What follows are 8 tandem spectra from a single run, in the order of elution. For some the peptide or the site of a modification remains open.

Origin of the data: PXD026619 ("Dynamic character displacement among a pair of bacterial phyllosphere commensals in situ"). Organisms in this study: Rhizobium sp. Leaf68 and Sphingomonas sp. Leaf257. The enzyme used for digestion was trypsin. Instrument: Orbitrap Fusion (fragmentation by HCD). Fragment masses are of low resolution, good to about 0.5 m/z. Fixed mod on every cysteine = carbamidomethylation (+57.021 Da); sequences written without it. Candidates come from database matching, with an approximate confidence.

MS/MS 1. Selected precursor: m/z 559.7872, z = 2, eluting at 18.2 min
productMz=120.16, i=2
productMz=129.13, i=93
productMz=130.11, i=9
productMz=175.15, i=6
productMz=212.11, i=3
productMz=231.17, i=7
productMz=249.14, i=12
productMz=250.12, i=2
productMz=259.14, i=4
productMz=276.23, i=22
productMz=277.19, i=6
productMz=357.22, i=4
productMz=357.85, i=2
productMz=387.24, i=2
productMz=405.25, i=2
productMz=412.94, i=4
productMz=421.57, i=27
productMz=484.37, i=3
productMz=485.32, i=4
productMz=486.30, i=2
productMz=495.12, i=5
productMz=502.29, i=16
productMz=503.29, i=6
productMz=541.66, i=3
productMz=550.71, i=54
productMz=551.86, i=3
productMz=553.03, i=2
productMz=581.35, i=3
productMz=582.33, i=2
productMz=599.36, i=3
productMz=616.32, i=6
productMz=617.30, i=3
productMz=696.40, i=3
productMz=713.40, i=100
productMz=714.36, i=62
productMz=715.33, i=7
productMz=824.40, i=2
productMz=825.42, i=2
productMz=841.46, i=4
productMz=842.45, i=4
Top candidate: EFKPNPETR isolated at M+1
Confidence: 0.99
Fragment ions:
| m/z | ion |
|---|---|
| 713.40 | y6 |
| 550.71 | precursor-H2O^2 |
| 421.57 | y7^2 or b7^2 |
| 276.23 | y2 |
| 502.29 | y4 or b4 |
| 249.14 | a2 |
| 277.19 | b2 |
| 175.15 | y1 |
| 841.46 | y7 |
| 842.45 | b7 |
| 120.16 | F immonium |
| 825.42 | b7-NH3 |

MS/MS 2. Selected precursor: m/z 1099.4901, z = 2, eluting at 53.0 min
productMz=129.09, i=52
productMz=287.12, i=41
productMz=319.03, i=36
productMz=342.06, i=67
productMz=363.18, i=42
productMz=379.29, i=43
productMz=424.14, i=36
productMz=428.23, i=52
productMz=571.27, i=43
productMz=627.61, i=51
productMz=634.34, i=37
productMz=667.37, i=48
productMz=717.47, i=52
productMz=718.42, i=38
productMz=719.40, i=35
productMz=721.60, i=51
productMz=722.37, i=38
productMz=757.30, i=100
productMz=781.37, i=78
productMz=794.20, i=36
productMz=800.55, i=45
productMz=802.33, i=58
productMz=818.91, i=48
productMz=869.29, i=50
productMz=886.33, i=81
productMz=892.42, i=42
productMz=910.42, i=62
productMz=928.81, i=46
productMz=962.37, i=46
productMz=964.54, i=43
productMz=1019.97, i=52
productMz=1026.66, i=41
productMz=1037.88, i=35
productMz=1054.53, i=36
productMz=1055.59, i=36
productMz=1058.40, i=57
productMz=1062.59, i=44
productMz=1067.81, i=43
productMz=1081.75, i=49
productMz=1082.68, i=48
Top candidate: FGHNEGDEPGFTQPLM[+15.9949]YNK isolated at M+1
Confidence: 0.90
Fragment ions:
| m/z | ion |
|---|---|
| 757.30 | b7 |
| 886.33 | b8 |
| 781.37 | y6 |
| 342.06 | b3 |
| 129.09 | y1-H2O |
| 428.23 | a4 |
| 869.29 | b8-NH3 |
| 571.27 | y4 |
| 424.14 | y3 |

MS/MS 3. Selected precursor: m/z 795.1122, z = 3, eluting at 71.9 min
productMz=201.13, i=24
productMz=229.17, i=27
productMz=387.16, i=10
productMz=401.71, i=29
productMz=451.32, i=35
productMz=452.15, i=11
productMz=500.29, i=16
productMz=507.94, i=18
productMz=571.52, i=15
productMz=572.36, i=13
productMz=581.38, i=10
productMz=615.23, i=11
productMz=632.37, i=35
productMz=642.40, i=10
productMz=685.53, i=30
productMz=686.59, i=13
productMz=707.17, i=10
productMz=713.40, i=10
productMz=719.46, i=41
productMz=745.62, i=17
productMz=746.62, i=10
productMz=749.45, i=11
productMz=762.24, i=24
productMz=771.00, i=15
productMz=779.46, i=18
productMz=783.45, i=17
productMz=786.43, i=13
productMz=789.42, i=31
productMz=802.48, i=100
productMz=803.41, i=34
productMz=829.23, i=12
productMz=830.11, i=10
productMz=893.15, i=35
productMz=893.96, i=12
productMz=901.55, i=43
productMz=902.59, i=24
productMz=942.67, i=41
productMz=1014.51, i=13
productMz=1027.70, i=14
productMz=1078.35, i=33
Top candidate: VETGIVKVGEEVEIVGIQE[+14.0157]SVR
Confidence: 0.75
Alternatives: VETGIVKVGEEVEIVGIQESVR[+14.0157] (0.10)
The peaks do not settle the modification site.
Fragment ions for the leading candidate:
| m/z | ion |
|---|---|
| 802.48 | y7 |
| 901.55 | y8 |
| 942.67 | y17^2 |
| 719.46 | y20^3 |
| 893.15 | y16^2 |
| 632.37 | y5 |
| 451.32 | y8^2 |
| 803.41 | y7 iso1 |
| 1078.35 | y20^2 |
| 789.42 | precursor-H2O^3 |
| 685.53 | b13^2 or y19^3 |
| 401.71 | y7^2 |
| 229.17 | b2 |
| 762.24 | y21^3 |
| 902.59 | y8 iso1 |
| 201.13 | a2 |
| 507.94 | y9^2 |
| 779.46 | y14^2 |
| 500.29 | b5 |
| 571.52 | b11^2 |
| 1027.70 | y19^2 |
| 1014.51 | y9 |
| 829.23 | y15^2 |
| 387.16 | b4 |
| 581.38 | b6-H2O |

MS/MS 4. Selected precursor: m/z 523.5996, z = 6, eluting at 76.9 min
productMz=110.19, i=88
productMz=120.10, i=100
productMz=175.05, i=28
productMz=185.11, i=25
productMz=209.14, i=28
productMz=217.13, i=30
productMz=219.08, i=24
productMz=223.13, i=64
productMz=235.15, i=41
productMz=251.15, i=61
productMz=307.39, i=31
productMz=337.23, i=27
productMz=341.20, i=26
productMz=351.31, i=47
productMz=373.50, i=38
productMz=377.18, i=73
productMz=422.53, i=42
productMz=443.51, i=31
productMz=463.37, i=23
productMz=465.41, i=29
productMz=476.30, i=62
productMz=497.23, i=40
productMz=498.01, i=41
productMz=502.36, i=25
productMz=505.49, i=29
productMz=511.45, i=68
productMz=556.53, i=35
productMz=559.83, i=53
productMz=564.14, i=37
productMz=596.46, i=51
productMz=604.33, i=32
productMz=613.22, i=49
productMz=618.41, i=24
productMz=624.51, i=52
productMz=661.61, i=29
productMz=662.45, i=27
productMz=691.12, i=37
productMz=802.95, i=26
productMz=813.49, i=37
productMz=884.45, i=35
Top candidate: HIVLTHLDFDHAGGLEDFPHATVHVMAR isolated at M+1
Confidence: 0.99
Fragment ions:
| m/z | ion |
|---|---|
| 120.10 | F immonium |
| 110.19 | H immonium |
| 377.18 | y3 |
| 511.45 | y9^2 |
| 223.13 | a2 |
| 476.30 | y4 |
| 251.15 | b2 |
| 559.83 | y10^2 |
| 624.51 | b17^3 |
| 596.46 | b10^2 |
| 613.22 | y5 |
| 351.31 | b6^2 |
| 813.49 | y7 |
| 564.14 | b5 |
| 884.45 | y8 |
| 307.39 | y5^2 |
| 505.49 | b14^3 |
| 465.41 | b8^2 |
| 175.05 | y1 |
| 802.95 | y14-H2O^2 or b22-H2O^3 |
| 463.37 | b4 |

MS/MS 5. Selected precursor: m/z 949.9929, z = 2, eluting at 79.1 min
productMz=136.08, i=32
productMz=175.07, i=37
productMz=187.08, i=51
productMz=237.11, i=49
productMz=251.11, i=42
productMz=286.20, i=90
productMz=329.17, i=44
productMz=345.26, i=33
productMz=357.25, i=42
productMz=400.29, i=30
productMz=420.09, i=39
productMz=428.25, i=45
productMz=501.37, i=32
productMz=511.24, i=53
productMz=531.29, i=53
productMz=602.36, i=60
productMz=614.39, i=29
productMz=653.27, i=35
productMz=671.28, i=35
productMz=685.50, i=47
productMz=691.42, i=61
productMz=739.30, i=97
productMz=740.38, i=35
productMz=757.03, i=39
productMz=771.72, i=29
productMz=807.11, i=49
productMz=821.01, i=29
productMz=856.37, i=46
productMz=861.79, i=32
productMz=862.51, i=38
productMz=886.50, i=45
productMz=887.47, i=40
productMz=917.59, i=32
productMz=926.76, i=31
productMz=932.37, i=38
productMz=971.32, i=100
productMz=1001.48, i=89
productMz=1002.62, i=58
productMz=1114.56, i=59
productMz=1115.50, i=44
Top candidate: GEVAATAALLDFHAGEAVR isolated at M+1
Confidence: 0.99
Fragment ions:
| m/z | ion |
|---|---|
| 739.30 | y7 |
| 286.20 | b3 |
| 1001.48 | y9 |
| 602.36 | y6 |
| 1114.56 | y10 |
| 1002.62 | y9 iso1 |
| 531.29 | y5 |
| 511.24 | b6-H2O |
| 187.08 | b2 |
| 807.11 | y16^2 |
| 685.50 | y13^2 |
| 886.50 | y8 |
| 428.25 | b5 |
| 1115.50 | y10 iso1 |
| 329.17 | a4 |
| 357.25 | b4 |
| 175.07 | y1 |
| 740.38 | y7 iso1 |
| 671.28 | b8 |
| 345.26 | y3 |
| 501.37 | y9^2 |
| 400.29 | a5 |
| 614.39 | y11^2 |
| 771.72 | y15^2 |

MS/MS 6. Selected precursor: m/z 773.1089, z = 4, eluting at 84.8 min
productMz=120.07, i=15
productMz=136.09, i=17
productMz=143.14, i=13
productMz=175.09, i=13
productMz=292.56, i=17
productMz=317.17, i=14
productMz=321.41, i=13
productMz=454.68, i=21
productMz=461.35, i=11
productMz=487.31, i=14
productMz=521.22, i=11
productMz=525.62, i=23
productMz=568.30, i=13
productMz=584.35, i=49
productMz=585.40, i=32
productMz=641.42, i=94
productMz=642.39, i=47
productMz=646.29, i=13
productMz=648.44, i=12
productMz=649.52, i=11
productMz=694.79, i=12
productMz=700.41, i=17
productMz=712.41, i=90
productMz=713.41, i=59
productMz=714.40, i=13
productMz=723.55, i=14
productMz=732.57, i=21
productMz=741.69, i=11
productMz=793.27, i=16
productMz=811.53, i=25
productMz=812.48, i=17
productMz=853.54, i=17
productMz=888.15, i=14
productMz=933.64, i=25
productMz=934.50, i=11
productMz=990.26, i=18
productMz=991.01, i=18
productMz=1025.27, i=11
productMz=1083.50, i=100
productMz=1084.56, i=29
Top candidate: RMAGDDFAGACPFHGDCLEGLVAGPGIAAR isolated at M+1
Confidence: 0.90
Fragment ions:
| m/z | ion |
|---|---|
| 641.42 | y7 |
| 712.41 | y8 |
| 584.35 | y6 |
| 642.39 | y7 iso1 |
| 933.64 | b17^2 |
| 811.53 | y9 |
| 990.26 | b18^2 |
| 853.54 | b16^2 |
| 793.27 | b7 or b22^3 |
| 120.07 | F immonium |
| 317.17 | y3 |
| 723.55 | y21^3 |
| 487.31 | y5 |
| 175.09 | y1 |
| 321.41 | y7^2 |
| 646.29 | b6 |
| 461.35 | b9^2 |

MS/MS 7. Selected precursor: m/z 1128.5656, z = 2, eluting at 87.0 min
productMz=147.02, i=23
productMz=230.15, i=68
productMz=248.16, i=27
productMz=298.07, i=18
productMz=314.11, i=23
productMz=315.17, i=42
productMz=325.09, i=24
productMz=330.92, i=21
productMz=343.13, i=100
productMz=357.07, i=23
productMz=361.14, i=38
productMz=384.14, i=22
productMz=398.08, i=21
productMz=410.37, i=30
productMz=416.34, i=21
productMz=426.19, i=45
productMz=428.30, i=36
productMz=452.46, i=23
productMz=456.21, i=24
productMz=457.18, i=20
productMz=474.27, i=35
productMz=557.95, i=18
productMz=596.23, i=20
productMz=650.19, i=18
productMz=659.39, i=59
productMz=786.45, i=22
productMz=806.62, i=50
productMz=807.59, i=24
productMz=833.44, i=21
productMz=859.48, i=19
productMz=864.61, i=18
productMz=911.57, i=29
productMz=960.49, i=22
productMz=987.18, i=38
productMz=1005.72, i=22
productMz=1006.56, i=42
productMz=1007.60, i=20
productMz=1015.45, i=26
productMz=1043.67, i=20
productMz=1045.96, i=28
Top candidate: IDGGITQTGDGAYAEFGGALLTK isolated at M+1
Confidence: 0.99
Fragment ions:
| m/z | ion |
|---|---|
| 343.13 | b4 |
| 230.15 | y2-H2O |
| 659.39 | y7 |
| 806.62 | y8 |
| 315.17 | a4 |
| 1006.56 | y10 |
| 361.14 | y3 |
| 474.27 | y4 |
| 248.16 | y2 |
| 1015.45 | b11 |
| 807.59 | y8 iso1 |
| 325.09 | b4-H2O |
| 456.21 | b5 |
| 147.02 | y1 |
| 786.45 | b8 |
| 1007.60 | y10 iso1 |

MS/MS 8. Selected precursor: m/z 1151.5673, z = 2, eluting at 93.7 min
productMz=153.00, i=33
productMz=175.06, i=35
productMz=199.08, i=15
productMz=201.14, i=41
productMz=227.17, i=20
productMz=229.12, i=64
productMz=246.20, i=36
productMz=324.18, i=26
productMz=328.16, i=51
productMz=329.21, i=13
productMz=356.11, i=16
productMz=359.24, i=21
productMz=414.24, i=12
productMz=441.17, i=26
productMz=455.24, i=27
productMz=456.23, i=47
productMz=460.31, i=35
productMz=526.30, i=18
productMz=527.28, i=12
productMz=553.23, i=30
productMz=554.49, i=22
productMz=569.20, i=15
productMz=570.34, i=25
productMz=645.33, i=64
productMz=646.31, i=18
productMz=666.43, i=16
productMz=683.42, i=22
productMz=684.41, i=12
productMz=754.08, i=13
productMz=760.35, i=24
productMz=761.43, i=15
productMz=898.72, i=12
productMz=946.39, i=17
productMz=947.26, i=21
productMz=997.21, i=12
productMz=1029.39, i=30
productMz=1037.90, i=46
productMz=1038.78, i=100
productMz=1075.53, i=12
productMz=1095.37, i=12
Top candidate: LLPMVQNLSDDEWDGQTIAR isolated at M+1
Confidence: 0.98
Fragment ions:
| m/z | ion |
|---|---|
| 645.33 | y6 |
| 229.12 | y2-NH3 |
| 1037.90 | y18^2 |
| 246.20 | y2 |
| 460.31 | y4 |
| 175.06 | y1 |
| 455.24 | b4 |
| 324.18 | b3 |
| 570.34 | y5-H2O |
| 760.35 | y7 |
| 554.49 | b5 |
| 359.24 | y3 |
| 227.17 | b2 |
| 646.31 | y6 iso1 |
| 526.30 | a5 |
| 946.39 | y8 |
| 761.43 | y7 iso1 |
| 199.08 | a2 |
| 1075.53 | y9 |